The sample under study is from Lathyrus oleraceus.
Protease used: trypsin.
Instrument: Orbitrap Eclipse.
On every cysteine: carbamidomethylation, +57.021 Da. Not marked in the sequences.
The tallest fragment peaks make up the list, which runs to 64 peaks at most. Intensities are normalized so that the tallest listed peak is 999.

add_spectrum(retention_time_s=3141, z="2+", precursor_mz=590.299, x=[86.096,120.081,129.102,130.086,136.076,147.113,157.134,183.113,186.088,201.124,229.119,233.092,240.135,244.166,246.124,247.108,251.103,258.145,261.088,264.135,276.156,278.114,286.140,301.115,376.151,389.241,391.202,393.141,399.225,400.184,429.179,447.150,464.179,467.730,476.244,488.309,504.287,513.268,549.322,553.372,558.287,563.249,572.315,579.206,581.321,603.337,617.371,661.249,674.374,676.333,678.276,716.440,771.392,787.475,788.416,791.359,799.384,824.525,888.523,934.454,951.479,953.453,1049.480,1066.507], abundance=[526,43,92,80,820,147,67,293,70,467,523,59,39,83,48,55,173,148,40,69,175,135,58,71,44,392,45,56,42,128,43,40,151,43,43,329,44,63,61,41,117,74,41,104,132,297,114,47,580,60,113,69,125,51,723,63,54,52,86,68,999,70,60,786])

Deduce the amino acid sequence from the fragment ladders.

The precursor has m/z 590.299 and charge 2+, which gives a neutral mass of 1178.583 Da.

y series | from C-terminus | start H2O + H+ (19.018):
y1 147.113: +128.095 = K
y2 276.156: +129.043 = E
y3 389.241: +113.085 = L/I
y4 488.309: +99.068 = V
y5 603.337: +115.028 = D
y6 674.374: +71.037 = A
y7 788.416: +114.042 = N
y8 951.479: +163.063 = Y
y9 1066.507: +115.028 = D
Spacing between the final y ion and MH+: 113.08 = L/I

b series, N-terminal end first, starting from the mass of a proton (1.007):
b2 229.119: +228.112 = a gap that could be D + L/I, or E + V, or M + P
b ion 791.359: +562.240 = a gap of unknown composition
The whole peptide (MH+ - H2O) lies 370.22 above the last b ion, matching a gap of unknown composition

The spectrum matches IDYNADVLEK, whose calculated mass is 1178.582 Da. The ladders do not distinguish L from I.

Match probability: 99%
Annotation: 86.096 [imm L/I] | 129.102 [y(1)-H2O] | 130.086 [y(1)-NH3] | 136.076 [imm Y] | 147.113 [y(1)] | 186.088 [internal NA] | 201.124 [a(2)] | 229.119 [b(2)] | 258.145 [y(2)-H2O] | 276.156 [y(2)] | 278.114 [internal YN] | 286.140 [internal ADV] | 301.115 [internal NAD] | 389.241 [y(3)] | 393.141 [internal DYN] | 399.225 [internal ADVL] | 400.184 [internal NADV] | 464.179 [internal DYNA] | 467.730 [y(8)-NH3(2+)] | 476.244 [y(8)(2+)] | 488.309 [y(4)] | 603.337 [y(5)] | 674.374 [y(6)] | 771.392 [y(7)-NH3] | 788.416 [y(7)] | 791.359 [b(7)] | 934.454 [y(8)-NH3] | 951.479 [y(8)] | 1049.480 [y(9)-NH3] | 1066.507 [y(9)]